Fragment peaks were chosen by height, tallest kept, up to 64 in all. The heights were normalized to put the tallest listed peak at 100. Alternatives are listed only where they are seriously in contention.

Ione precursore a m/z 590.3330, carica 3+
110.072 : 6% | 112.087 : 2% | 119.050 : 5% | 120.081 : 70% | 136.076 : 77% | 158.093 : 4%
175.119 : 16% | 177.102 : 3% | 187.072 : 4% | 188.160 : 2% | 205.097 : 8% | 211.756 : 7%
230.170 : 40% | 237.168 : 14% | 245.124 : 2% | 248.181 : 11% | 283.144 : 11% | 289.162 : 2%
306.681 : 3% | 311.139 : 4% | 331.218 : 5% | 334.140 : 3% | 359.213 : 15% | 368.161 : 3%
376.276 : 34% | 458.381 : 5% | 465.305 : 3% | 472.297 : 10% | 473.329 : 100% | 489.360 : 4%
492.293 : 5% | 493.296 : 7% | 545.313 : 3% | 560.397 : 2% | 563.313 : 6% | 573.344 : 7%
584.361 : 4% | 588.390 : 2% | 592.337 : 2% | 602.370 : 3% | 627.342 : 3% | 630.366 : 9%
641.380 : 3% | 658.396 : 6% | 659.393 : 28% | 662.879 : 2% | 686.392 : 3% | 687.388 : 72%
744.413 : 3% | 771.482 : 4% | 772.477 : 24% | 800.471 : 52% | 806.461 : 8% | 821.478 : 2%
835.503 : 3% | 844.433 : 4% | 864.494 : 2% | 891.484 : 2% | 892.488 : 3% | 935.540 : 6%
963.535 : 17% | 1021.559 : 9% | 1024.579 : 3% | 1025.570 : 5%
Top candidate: [+229.1629]-ELTGGIYFGEPK[+229.1629]
Certainty: confident, 99%
Close rivals: n/a
Precursor mass error: -2.3 ppm
Intensity explained: 80%
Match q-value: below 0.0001
Measured neutral mass: 1767.977 Da
Marked peaks:
120.081,imm F
136.076,imm Y
177.102,int(FG-CO)
187.072,int(GE)
205.097,int(FG)
230.170,cleaved tag
237.168,y2^2
283.144,int(YF-CO)
311.139,int(YF)
331.218,a1
334.140,int(FGE)
359.213,b1
368.161,int(YFG)
376.276,y1
472.297,b2
473.329,y2
573.344,b3
584.361,y3-H2O
602.370,y3
630.366,b4
641.380,y4-H2O
659.393,y4
687.388,b5
772.477,a6
800.471,b6
806.461,y5
935.540,a7
963.535,b7

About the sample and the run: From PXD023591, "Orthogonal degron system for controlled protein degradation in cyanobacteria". The sample under study is from Synechococcus elongatus PCC 7942 = FACHB-805. Conditions of this sample: strain: PCC 7942; method: TMT labelling, nanoLC-MS/MS Q Exactive HF-X, HCD DDA; mixed conditions: uninduced, 2 h induced, 4 h induced degron system (3 replicates each). Protease used: trypsin.